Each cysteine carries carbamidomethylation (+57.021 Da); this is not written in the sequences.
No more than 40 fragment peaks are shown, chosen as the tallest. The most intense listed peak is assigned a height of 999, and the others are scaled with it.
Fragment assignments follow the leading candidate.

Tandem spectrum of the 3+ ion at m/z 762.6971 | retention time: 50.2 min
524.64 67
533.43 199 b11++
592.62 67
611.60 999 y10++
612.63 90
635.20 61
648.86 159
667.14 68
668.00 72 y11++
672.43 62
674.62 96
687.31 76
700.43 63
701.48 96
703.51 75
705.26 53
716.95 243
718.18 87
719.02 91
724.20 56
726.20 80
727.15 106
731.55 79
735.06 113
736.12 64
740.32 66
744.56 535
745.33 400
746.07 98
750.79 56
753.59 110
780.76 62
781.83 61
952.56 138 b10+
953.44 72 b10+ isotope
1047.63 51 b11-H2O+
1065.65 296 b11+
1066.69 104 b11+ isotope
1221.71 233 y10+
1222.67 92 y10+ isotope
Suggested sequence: M[Oxidation]SGAVGTFANIPPEIESYVCK
Conf.: 60%
Runners-up: nothing close
Precursor neutral mass: 2285.069 Da

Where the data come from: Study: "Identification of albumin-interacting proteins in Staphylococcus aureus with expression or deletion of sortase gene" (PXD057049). Species: Staphylococcus aureus. Sample details: genotype: srtA deletion; treatment: albumin bait; extract: albumin pull-down. The proteins had been digested by trypsin. Instrument: LTQ Orbitrap Elite; fragmentation: CID. Fragment masses are of low resolution, good to about 0.5 m/z.